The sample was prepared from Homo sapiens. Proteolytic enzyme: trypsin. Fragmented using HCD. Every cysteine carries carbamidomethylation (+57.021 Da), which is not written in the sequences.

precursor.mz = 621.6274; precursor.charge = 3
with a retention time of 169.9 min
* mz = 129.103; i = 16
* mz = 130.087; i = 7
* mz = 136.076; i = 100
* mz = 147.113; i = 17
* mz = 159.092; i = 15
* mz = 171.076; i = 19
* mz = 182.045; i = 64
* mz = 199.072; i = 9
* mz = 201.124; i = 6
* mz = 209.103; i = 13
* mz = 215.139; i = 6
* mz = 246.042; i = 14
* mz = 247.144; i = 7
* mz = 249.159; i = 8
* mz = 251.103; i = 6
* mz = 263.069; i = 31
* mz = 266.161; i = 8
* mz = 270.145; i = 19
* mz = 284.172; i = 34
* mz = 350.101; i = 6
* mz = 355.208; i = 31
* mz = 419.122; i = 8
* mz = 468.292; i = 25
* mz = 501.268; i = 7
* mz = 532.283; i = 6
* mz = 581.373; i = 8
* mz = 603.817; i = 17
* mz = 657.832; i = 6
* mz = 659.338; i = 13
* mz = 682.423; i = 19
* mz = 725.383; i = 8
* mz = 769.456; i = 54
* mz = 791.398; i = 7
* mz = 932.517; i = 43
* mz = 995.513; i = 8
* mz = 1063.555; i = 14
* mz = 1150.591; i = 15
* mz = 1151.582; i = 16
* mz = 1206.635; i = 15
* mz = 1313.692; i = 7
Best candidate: DM(+15.99)SSIYSMYSTLLAHK
P(correct): 99%
Other possibilities: none found
Formula: C81H127N19O27S2 | Calculated monoisotopic mass: 1861.8590 Da | Error: +0.7 ppm | Matched intensity: 66% | Cleavages seen: 12 of 15 | From protein: Small subunit processome component 20 homolog (UTP20, O75691) | Protein positions: 166-181 | Protein's organism: Homo sapiens | Neutral mass: 1861.860 Da | Residues the ladder does not order: D1-M2, S4-Y6
Assigned peaks: Imm-Y = 136.076, y7 = 769.456, y8 = 932.517, y2 = 284.172, y3 = 355.208, b2 = 263.069, y4 = 468.292, y6 = 682.423, y1 = 147.113, y1-H2O = 129.103, y10 = 1150.591, y9 = 1063.555, internal-AH = 209.103, b2-CH4SO = 199.072, y2-H2O = 266.161, y5 = 581.373, b4-H2O = 419.122, y1-NH3 = 130.087, internal-TL = 215.139, internal-SI = 201.124, internal-YS = 251.103, b3 = 350.101, y9++ = 532.283